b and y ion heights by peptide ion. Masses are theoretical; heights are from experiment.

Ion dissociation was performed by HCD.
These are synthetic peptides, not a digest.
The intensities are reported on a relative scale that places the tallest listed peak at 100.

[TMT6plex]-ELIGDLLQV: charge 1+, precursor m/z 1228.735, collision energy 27
  246.145=2 y2
  359.213=14 b1
  472.297=25 b2
  585.381=53 b3
  642.402=14 b4
  644.361=1 y6
  757.429=100 b5
  870.529=73 y8
  983.597=95 b7
  1111.656=68 b8

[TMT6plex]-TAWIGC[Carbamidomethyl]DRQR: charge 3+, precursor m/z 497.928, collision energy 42
  175.119=41 y1
  230.143=36 y3^2+
  287.656=5 y4^2+
  303.178=22 y2
  331.218=26 b1
  367.672=3 y5^2+
  396.182=6 y6^2+
  402.255=100 b2
  452.725=6 y7^2+
  459.279=20 y3
  545.764=7 y8^2+
  581.283=10 y9^2+
  588.334=63 b3
  595.303=6 b8^2+
  659.332=4 b9^2+
  701.418=5 b4
  758.440=3 b5
  791.358=3 y6
  904.442=2 y7
  1033.497=3 b7

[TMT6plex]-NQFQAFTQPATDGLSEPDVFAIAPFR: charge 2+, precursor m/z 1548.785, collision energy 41
  175.119=17 y1
  322.187=3 y2
  344.213=68 b1
  419.240=23 y3
  472.272=92 b2
  490.277=20 y4
  603.361=9 y5
  619.340=61 b3
  674.398=12 y6
  747.399=100 b4
  817.415=2 y15^2+
  818.436=58 b5
  821.467=10 y7
  920.535=70 y8
  965.504=27 b6
  1066.552=11 b7
  1132.615=33 y10
  1194.610=8 b8
  1261.658=3 y11
  1348.690=3 y12
  1461.774=3 y13
  1518.795=18 y14
  1902.960=3 y18

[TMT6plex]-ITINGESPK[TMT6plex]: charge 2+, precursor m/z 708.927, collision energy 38
  343.254=65 b1
  376.276=47 y1
  444.302=59 b2
  473.328=100 y2
  557.386=24 b3
  560.361=51 y3
  671.429=21 b4
  689.403=7 y4
  728.450=10 b5
  746.425=29 y5
  857.493=27 b6
  860.468=33 y6
  944.525=23 b7
  973.552=15 y7
  1074.599=30 y8